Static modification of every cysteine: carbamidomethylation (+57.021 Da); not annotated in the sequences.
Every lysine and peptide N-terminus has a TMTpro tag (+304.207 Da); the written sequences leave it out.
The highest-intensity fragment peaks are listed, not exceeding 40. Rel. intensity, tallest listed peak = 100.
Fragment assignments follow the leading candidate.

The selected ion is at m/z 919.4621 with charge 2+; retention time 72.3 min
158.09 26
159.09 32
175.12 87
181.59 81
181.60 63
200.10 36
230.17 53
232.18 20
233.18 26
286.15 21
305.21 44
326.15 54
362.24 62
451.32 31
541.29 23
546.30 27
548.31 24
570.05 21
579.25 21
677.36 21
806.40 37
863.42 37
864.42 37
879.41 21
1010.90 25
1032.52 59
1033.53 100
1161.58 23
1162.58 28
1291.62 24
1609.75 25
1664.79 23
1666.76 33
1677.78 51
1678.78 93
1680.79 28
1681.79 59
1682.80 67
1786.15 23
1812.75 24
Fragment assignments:
m/z 158.09: y1-NH3
m/z 159.09: W immonium
m/z 175.12: y1
m/z 286.15: y2-NH3
m/z 305.21: tag ion
m/z 362.24: b1
m/z 546.30: y5
m/z 548.31: b2
m/z 677.36: b3
m/z 806.40: b4
m/z 863.42: b5
m/z 864.42: b5 13C
m/z 1032.52: y10
m/z 1033.53: b7
m/z 1161.58: b8
m/z 1162.58: b8 13C
Potential peptides:
1. GWEEGVAQMSVGQR (confidence 0.99)
Mods: only the fixed ones; Mass error: -0.9 ppm; Share of listed intensity explained: 42%; Cleavages seen: 9 of 13; From protein: Peptidyl-prolyl cis-trans isomerase FKBP1A (Fkbp1a, P26883); Species: Mus musculus; Measured neutral mass: 1836.910 Da; Residues the ladder does not order: V6-A7, S10-Q13

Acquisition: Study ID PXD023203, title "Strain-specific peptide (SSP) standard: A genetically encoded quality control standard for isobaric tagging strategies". Species: Mus musculus. Proteins were subjected to digestion with trypsin. Setup: Orbitrap Eclipse, HCD.